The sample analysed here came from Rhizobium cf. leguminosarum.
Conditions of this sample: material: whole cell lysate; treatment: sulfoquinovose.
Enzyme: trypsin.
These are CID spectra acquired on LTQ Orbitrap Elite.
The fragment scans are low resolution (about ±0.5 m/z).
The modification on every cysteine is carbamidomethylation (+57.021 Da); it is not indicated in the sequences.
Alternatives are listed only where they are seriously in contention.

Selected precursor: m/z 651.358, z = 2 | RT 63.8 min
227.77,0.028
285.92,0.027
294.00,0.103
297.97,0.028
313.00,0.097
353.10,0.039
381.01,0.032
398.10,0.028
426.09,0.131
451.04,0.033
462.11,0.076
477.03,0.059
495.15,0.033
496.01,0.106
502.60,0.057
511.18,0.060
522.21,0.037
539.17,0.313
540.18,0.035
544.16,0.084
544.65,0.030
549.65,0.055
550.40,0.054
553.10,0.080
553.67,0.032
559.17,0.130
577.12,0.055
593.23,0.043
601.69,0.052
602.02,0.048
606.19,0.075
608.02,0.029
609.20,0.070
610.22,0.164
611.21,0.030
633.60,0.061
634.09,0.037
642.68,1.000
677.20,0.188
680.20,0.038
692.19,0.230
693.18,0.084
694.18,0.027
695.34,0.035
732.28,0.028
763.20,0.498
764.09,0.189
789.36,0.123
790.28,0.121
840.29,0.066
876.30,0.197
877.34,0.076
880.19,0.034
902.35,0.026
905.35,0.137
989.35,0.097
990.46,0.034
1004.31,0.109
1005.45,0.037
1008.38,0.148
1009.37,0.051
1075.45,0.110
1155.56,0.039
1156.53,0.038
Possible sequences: {"LAQLIADDPAFK": "99%"}
Modifications: none
Chemical formula: C60H96N14O18
Monoisotopic mass: 1300.7027 Da
Bonds covered: 8 of 11
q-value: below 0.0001
Stretches of unproven order: L1-Q3, P9-A10
Peak assignments:
- y2, 294.00
- b3, 313.00
- a4, 398.10
- b4, 426.09
- y4, 462.11
- y9++, 495.15
- a5, 511.18
- b5-NH3, 522.21
- b5, 539.17
- b5 M+1, 540.18
- y5-H2O or y10++, 559.17
- y5, 577.12
- b6-NH3, 593.23
- b6, 610.22
- b6 M+1, 611.21
- parent-H2O++, 642.68
- y6, 692.19
- y6 M+1, 693.18
- y7, 763.20
- y7 M+1, 764.09
- b8, 840.29
- y8, 876.30
- y8 M+1, 877.34
- y9, 989.35
- b10, 1008.38
- b10 M+1, 1009.37
- b11, 1155.56